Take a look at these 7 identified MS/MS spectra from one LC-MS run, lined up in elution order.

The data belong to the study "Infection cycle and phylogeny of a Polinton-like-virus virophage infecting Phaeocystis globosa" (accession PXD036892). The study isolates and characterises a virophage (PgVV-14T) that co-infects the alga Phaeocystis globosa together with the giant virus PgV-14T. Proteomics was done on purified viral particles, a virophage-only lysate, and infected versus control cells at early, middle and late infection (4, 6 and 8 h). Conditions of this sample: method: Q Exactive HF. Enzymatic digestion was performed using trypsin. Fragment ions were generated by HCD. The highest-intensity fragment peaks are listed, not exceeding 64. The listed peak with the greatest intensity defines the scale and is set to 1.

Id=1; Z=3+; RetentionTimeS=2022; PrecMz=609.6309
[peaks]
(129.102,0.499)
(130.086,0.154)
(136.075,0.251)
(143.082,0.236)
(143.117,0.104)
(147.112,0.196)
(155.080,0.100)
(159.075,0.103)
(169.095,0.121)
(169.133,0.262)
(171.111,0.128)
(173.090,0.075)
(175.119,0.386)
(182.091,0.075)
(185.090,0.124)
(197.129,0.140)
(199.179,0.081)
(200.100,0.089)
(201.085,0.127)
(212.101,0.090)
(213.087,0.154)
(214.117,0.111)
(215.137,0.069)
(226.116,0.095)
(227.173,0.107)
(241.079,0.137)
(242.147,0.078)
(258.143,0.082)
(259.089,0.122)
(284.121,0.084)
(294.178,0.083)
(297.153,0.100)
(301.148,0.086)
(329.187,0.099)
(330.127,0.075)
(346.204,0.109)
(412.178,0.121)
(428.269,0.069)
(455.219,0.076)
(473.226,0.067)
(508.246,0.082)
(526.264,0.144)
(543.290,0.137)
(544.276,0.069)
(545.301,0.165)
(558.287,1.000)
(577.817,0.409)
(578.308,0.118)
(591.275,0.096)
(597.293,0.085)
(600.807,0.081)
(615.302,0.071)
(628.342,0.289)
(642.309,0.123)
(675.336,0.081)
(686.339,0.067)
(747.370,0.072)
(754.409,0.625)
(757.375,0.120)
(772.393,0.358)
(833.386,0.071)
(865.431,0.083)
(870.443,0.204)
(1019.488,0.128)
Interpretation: AAATASAAAEEEPVPDAQK
Probability: 99%
Calculated mass: 1825.8694 Da
Precursor error: +0.8 ppm
Matched intensity: 43%
Observed mass: 1825.871 Da
Fragment matches: 129.102 = y1-H2O+, 130.086 = y1-NH3+, 143.082 = b2+, 147.112 = y1+, 214.117 = b3+, 258.143 = y2-NH3+, 284.121 = int(PDA), 294.178 = int(PVP), 297.153 = b4-H2O+, 301.148 = int(ASAA), 329.187 = y6++, 330.127 = int(AEE), 346.204 = y3+, 455.219 = b6-H2O+, 526.264 = b7-H2O+, 544.276 = b7+, 558.287 = y5+, 597.293 = b8-H2O+, 615.302 = b8+, 642.309 = y12++, 686.339 = b9+, 754.409 = y7+, 865.431 = y8-H2O+

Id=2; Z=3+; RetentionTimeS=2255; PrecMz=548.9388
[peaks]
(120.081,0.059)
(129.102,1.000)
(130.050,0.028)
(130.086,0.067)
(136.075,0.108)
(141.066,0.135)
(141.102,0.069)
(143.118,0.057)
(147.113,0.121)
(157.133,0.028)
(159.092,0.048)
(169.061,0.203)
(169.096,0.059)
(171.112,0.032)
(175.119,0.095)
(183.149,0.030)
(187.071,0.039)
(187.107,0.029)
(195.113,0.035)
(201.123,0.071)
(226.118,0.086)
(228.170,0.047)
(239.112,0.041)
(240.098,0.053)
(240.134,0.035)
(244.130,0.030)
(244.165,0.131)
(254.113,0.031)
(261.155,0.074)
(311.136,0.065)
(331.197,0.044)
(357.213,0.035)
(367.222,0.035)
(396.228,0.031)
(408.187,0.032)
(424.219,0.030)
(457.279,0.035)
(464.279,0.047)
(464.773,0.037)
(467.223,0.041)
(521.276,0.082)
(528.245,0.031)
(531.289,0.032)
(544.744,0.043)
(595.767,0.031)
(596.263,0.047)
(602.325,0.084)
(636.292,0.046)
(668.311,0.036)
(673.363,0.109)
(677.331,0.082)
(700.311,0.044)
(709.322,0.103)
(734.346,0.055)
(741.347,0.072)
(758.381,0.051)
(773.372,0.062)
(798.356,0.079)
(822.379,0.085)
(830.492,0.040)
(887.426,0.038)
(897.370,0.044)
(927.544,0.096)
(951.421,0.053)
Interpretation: VKEVTHEWDLM(+15.99)NK
Probability: 99%
Calculated mass: 1643.7977 Da
Precursor error: -1.9 ppm
Matched intensity: 44%
Observed mass: 1643.795 Da
Fragment matches: 129.102 = y1-H2O+, 130.086 = y1-NH3+, 147.113 = y1+, 159.092 = imm(W), 228.170 = b2+, 244.130 = y2-NH3+, 261.155 = y2+, 357.213 = b3+, 408.187 = y3+, 457.279 = y4-CH4SO+, 467.223 = int(EVTH), 521.276 = y4+, 544.744 = y8++, 700.311 = y11-H2O++, 709.322 = y11++, 758.381 = y6-CH4SO+, 773.372 = y12++, 822.379 = y6+, 887.426 = y7-CH4SO+, 951.421 = y7+

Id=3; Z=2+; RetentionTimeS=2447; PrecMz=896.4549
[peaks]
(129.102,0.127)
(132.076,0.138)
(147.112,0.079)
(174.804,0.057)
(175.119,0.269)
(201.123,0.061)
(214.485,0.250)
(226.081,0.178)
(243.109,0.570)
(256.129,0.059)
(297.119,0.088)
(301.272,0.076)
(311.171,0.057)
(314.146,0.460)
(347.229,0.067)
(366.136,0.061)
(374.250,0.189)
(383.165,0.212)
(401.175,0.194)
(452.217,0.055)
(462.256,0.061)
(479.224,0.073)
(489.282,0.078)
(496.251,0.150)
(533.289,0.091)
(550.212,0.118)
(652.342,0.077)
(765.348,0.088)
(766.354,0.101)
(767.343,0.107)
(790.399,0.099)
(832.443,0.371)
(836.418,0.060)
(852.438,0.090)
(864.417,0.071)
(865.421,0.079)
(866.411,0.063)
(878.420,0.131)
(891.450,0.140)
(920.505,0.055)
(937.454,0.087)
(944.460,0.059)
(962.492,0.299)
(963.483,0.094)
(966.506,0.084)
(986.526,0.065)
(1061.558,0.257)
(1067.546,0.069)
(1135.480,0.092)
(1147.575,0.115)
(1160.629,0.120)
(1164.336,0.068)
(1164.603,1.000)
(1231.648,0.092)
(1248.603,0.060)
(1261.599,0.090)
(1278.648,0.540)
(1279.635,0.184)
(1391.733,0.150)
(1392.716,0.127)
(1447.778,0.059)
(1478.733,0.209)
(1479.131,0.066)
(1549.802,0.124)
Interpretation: NQASLNPTNTVYDAKR
Probability: 99%
Calculated mass: 1790.8911 Da
Precursor error: +2.3 ppm
Matched intensity: 50%
Observed mass: 1790.895 Da
Fragment matches: 175.119 = y1+, 201.123 = int(SL), 226.081 = b2-NH3+, 243.109 = b2+, 297.119 = b3-NH3+, 314.146 = b3+, 374.250 = y3+, 383.165 = b4-H2O+, 401.175 = b4+, 489.282 = y4+, 496.251 = b5-H2O+, 652.342 = y5+, 966.506 = y8+, 1067.546 = y9+, 1147.575 = y10-NH3+, 1164.603 = y10+, 1261.599 = y11-NH3+, 1278.648 = y11+, 1391.733 = y12+, 1549.802 = y14+

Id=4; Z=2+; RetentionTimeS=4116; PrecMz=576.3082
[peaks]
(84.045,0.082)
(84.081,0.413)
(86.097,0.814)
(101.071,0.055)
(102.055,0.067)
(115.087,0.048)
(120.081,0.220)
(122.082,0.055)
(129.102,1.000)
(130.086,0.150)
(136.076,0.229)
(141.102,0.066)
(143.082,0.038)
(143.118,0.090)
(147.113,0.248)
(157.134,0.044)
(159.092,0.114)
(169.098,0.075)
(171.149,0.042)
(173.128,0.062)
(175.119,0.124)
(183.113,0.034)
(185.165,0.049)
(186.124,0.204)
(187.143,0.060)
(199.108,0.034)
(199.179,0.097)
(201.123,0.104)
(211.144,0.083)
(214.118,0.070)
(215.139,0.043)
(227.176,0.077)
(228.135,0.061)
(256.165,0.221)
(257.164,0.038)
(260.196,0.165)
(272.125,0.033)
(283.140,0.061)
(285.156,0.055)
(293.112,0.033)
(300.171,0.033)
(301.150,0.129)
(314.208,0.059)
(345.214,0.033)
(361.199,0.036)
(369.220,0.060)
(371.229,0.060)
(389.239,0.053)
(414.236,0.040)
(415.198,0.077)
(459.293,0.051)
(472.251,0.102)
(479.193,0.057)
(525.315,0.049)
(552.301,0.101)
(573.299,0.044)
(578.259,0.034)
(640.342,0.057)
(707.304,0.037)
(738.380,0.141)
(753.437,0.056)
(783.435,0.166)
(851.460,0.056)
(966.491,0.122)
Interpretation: GKDLWYEIK
Probability: 99%
Calculated mass: 1150.6023 Da
Precursor error: -0.4 ppm
Matched intensity: 63%
Observed mass: 1150.602 Da
Fragment matches: 84.045 = imm(E-H2O), 84.081 = imm(K-NH3), 86.097 = imm(L/I), 102.055 = imm(E), 129.102 = y1-H2O+, 130.086 = y1-NH3+, 136.076 = imm(Y), 147.113 = y1+, 159.092 = imm(W), 169.098 = b2-NH3+, 186.124 = b2+, 199.108 = b4-NH3++, 260.196 = y2+, 283.140 = b3-H2O+, 301.150 = b3+, 371.229 = y3-H2O+, 389.239 = y3+, 414.236 = b4+, 415.198 = int(DLW), 479.193 = int(WYE), 552.301 = y4+, 578.259 = int(DLWY), 738.380 = y5+, 851.460 = y6+, 966.491 = y7+

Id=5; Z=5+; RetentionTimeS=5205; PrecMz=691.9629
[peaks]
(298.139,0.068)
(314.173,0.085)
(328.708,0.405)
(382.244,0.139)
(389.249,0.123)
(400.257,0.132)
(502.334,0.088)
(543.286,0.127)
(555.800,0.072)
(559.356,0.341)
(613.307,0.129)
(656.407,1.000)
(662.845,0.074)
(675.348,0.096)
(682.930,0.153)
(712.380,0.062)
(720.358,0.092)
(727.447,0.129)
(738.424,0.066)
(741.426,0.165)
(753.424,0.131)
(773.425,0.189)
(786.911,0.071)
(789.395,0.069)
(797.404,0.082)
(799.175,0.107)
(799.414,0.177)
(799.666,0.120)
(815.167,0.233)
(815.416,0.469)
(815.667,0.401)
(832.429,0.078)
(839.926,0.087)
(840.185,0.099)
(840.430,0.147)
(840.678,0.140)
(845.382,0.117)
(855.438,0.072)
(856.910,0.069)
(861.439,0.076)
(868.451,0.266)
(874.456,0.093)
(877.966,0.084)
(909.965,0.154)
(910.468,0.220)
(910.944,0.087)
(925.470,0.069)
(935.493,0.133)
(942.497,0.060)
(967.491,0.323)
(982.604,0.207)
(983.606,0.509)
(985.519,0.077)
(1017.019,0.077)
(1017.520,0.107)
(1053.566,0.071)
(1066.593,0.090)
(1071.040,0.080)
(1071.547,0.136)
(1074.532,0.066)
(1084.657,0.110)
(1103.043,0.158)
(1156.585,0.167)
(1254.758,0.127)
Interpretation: VVDSLARPIDGKGDVDASDSRLVESM(+15.99)APGIITR
Probability: 99%
Calculated mass: 3454.7726 Da
Precursor error: +1.6 ppm
Matched intensity: 45%
Observed mass: 3454.778 Da
Fragment matches: 314.173 = b3+, 328.708 = y6++, 389.249 = y3+, 502.334 = y4+, 559.356 = y5+, 656.407 = y6+, 712.380 = b14++, 727.447 = y7+, 741.426 = b7+, 773.425 = y14++, 797.404 = y23+++, 832.429 = b24+++, 861.439 = b25+++, 874.456 = y16++, 909.965 = y17++, 910.468 = y17++ isotope, 935.493 = y18-CH4SO++, 967.491 = y18++, 1017.019 = y19++, 1017.520 = y19++ isotope, 1066.593 = b10+, 1071.040 = y21-CH4SO++, 1071.547 = y21-CH4SO++ isotope, 1074.532 = y20++, 1103.043 = y21++

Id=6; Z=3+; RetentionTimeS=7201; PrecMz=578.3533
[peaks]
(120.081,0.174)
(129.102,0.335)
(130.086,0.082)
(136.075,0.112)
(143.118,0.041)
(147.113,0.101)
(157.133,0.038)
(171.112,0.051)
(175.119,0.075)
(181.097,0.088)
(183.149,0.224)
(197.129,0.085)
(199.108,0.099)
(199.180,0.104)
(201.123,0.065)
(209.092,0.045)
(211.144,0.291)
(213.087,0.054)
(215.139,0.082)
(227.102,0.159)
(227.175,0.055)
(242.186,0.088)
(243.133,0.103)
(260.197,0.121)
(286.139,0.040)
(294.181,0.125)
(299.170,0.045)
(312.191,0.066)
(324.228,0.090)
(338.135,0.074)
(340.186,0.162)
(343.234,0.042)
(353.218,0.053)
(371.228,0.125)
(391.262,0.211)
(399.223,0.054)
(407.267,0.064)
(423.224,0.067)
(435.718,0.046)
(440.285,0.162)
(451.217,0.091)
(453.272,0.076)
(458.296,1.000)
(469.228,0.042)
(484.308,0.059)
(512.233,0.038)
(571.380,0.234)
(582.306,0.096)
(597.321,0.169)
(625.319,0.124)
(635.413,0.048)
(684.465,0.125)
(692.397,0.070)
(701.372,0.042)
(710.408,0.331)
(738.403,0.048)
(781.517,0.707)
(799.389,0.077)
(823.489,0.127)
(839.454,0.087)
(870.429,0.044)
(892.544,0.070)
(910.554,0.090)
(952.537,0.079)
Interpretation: LKEPEILEPLIPTIK
Probability: 99%
Calculated mass: 1732.0386 Da
Precursor error: -0.3 ppm
Matched intensity: 79%
Observed mass: 1732.038 Da
Fragment matches: 129.102 = y1-H2O+, 130.086 = y1-NH3+, 147.113 = y1+, 171.112 = int(PT-CO), 181.097 = int(PT-H2O), 183.149 = int(PL-CO), 197.129 = int(TI-H2O), 199.108 = int(PT), 199.180 = int(IL-CO), 209.092 = int(EP-H2O), 211.144 = int(PL), 215.139 = int(TI), 227.102 = int(EP), 227.175 = int(IL), 242.186 = b2+, 243.133 = int(EI), 260.197 = y2+, 294.181 = int(IPT-H2O), 312.191 = int(IPT), 324.228 = int(PLI), 340.186 = int(PEI), 343.234 = a3+, 353.218 = b3-H2O+, 371.228 = b3+, 391.262 = y7++, 440.285 = y4-H2O+, 453.272 = int(PEIL), 458.296 = y4+, 469.228 = int(EPEI), 571.380 = y5+, 597.321 = b5+, 635.413 = int(PLIPTI), 684.465 = y6+, 692.397 = b6-H2O+, 710.408 = b6+, 781.517 = y7+, 823.489 = b7+, 892.544 = y8-H2O+, 910.554 = y8+, 952.537 = b8+

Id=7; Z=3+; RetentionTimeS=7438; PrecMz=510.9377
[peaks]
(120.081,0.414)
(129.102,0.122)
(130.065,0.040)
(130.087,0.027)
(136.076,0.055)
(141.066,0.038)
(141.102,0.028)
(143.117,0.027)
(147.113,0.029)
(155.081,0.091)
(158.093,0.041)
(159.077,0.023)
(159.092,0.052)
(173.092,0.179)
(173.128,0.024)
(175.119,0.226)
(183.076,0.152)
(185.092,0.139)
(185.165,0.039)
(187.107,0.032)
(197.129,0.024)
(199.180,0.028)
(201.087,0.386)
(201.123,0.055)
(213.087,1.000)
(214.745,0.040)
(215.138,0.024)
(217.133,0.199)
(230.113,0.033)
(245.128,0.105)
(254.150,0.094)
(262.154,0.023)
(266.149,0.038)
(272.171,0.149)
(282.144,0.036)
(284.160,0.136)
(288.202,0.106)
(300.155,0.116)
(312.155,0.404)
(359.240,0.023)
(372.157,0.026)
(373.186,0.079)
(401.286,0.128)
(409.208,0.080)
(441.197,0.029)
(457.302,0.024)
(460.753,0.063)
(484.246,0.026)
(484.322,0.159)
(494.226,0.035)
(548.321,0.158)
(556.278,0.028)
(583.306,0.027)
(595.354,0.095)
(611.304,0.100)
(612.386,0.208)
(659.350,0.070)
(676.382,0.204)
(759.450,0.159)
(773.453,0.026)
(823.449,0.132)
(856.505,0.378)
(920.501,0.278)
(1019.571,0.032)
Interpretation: EAVPDVPFQM(+15.99)LLR
Probability: 99%
Calculated mass: 1529.7912 Da
Precursor error: +0.0 ppm
Matched intensity: 60%
Observed mass: 1529.791 Da
Fragment matches: 120.081 = imm(F), 158.093 = y1-NH3+, 173.092 = a2+, 175.119 = y1+, 183.076 = b2-H2O+, 201.087 = b2+, 266.149 = y4-NH3++, 282.144 = b3-H2O+, 288.202 = y2+, 300.155 = b3+, 312.155 = int(VPD), 373.186 = int(PFQ), 401.286 = y3+, 409.208 = int(PDVP), 460.753 = y7++, 484.322 = y4-CH4SO+, 494.226 = b5-H2O+, 548.321 = y4+, 556.278 = int(PDVPF), 583.306 = a6+, 611.304 = b6+, 612.386 = y5-CH4SO+, 659.350 = y5-NH3+, 676.382 = y5+, 759.450 = y6-CH4SO+, 823.449 = y6+, 856.505 = y7-CH4SO+, 920.501 = y7+, 1019.571 = y8+